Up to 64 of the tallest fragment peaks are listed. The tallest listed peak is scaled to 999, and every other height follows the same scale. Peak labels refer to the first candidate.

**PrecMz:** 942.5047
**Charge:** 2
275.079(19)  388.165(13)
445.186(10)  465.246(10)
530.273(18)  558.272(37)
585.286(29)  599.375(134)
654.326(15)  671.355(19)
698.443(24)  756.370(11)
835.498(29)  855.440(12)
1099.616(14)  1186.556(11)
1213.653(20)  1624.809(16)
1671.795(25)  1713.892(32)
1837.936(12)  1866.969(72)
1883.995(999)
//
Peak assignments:
- 388.165: IC[Carbamidomethyl]N internal
- 445.186: b4
- 530.273: a5
- 558.272: b5
- 599.375: y5
- 654.326: b6-NH3
- 671.355: b6
- 698.443: y6
- 756.370: b13^2
- 835.498: y7
- 1099.616: y9
- 1186.556: b10
- 1213.653: y10
- 1624.809: b14
- 1713.892: y14
- 1883.995: precursor
Candidate peptides: {"GIC[Carbamidomethyl]NLLNTYHVPELIK": 0.99}
Modifications: carbamidomethylation on C3 | Bonds covered: 10 of 15 | Protein: Leucine-rich PPR motif-containing protein, mitochondrial (Lrpprc, Q6PB66) | Location: 624-639 | Observed mass: 1882.995 Da

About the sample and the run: The biological source of the sample is Mus musculus. Sample conditions: treatment: proximity-dependent biotinylation of Lima1 interactors; extract: anti-biotin antibody enrichment of biotinylated peptides. Protease: trypsin. The data come from timsTOF Pro. Fragments with a clear isotope pattern were recalculated as singly charged ions.